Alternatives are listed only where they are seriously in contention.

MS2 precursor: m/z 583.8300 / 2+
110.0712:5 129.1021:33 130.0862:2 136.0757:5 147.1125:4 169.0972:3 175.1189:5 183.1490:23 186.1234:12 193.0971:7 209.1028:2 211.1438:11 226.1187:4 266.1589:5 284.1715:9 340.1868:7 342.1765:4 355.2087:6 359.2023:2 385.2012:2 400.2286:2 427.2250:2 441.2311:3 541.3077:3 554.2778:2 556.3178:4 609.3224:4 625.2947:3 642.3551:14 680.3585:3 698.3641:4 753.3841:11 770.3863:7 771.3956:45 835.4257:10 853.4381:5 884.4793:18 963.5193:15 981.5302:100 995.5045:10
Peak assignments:
  110.0712 immonium H
  129.1021 y1-H2O
  130.0862 y1-NH3
  147.1125 y1
  169.0972 b2-NH3
  183.1490 PI-CO internal
  186.1234 b2
  209.1028 AH internal
  211.1438 PI internal
  266.1589 y2-H2O
  284.1715 y2
  340.1868 PIE internal
  355.2087 y3
  441.2311 PIET internal
  541.3077 y5
  609.3224 b6-NH3
  642.3551 y6
  753.3841 y7-H2O
  771.3956 y7
  884.4793 y8
  963.5193 y9-H2O
  981.5302 y9
Plausible peptides:
  GKPIETSVAHK - 99%
Elemental formula: C51H87N15O16
Theoretical neutral mass: 1165.6455 Da
Mass error: -0.1 ppm
Backbone bonds with an ion: 8 of 10
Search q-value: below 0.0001
Source protein: Amine oxidase domain-containing protein (g.28406, A0A1B6GBZ3)
Protein positions: 175-185
Measured neutral mass: 1165.645 Da
Residues the ladder does not order: G1-K2, S7-V8

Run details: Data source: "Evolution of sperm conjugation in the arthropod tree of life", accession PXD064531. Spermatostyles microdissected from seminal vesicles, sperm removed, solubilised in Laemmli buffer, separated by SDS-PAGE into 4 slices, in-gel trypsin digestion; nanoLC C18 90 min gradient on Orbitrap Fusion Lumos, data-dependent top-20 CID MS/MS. Proteolysis was carried out with trypsin. Measured on Orbitrap Fusion Lumos.